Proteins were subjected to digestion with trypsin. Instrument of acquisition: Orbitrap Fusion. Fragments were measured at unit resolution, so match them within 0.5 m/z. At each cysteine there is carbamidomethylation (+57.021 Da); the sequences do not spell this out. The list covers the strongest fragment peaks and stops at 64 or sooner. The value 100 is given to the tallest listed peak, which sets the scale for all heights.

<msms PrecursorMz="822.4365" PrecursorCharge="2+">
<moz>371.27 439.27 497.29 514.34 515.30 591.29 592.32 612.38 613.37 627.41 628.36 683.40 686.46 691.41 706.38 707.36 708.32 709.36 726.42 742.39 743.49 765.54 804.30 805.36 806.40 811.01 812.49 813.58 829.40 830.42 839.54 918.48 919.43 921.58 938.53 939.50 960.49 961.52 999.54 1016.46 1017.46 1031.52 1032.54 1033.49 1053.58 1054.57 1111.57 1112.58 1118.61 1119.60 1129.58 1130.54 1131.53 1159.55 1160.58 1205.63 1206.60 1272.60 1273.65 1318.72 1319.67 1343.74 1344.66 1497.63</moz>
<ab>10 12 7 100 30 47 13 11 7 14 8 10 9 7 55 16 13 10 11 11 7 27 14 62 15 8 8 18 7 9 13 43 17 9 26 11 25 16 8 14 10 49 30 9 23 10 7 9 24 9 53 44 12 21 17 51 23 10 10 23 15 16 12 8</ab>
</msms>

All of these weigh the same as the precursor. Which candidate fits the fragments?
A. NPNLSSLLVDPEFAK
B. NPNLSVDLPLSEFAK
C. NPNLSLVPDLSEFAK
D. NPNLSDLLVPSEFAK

NPNLSSLLVDPEFAK, choice A.

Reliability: 99%
Peaks accounted for:
- b4, 439.27
- y5, 591.29
- y5 M+1, 592.32
- y6, 706.38
- y6 M+1, 707.36
- b7, 726.42
- y14 2+, 765.54
- y7, 805.36
- y7 M+1, 806.40
- p-H2O 2+, 813.58
- b8, 839.54
- y8, 918.48
- y8 M+1, 919.43
- b9-NH3, 921.58
- b9, 938.53
- b9 M+1, 939.50
- y9, 1031.52
- y9 M+1, 1032.54
- b10, 1053.58
- b10 M+1, 1054.57
- y10, 1118.61
- y10 M+1, 1119.60
- y11, 1205.63
- y11 M+1, 1206.60
- y12, 1318.72
- y12 M+1, 1319.67
- b14, 1497.63